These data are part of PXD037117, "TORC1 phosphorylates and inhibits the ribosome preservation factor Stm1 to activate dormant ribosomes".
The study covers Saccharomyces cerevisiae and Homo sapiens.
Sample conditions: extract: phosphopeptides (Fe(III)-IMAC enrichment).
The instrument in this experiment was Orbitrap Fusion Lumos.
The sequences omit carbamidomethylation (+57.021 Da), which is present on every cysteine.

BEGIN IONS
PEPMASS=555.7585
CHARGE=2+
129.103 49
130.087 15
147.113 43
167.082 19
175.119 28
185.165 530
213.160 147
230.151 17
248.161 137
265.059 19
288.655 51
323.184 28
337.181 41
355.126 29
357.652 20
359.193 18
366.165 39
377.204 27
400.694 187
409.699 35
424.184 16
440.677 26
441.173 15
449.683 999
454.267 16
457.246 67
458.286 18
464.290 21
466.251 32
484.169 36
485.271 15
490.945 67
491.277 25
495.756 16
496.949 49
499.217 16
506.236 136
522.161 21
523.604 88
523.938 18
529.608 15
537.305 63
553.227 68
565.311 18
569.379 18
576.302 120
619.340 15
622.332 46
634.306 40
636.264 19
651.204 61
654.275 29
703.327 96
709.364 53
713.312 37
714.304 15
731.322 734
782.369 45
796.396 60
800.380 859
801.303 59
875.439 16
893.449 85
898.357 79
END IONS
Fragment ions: y1 147.113, y2 248.161, y3 377.204, y5 634.306, y6 801.303, y7 898.357, y7(2+) 449.683, y8(2+) 499.217, b2 213.160, y1-H2O 129.103, y1-NH3 130.087, y2-H2O 230.151, y3-H2O 359.193, y6-H3PO4 703.327, y7-H3PO4 800.380, y7-H3PO4(2+) 400.694, y7-H2O(2+) 440.677, y7-NH3(2+) 441.173, a2 185.165, int(PS(ph)) 265.059, int(PS(ph)QE) 522.161, int(PS(ph)QEE) 651.204
Proposed peptide: LVPS(ph)QEETK
Posterior probability: 99%
Backbone bonds with an ion: 7 of 8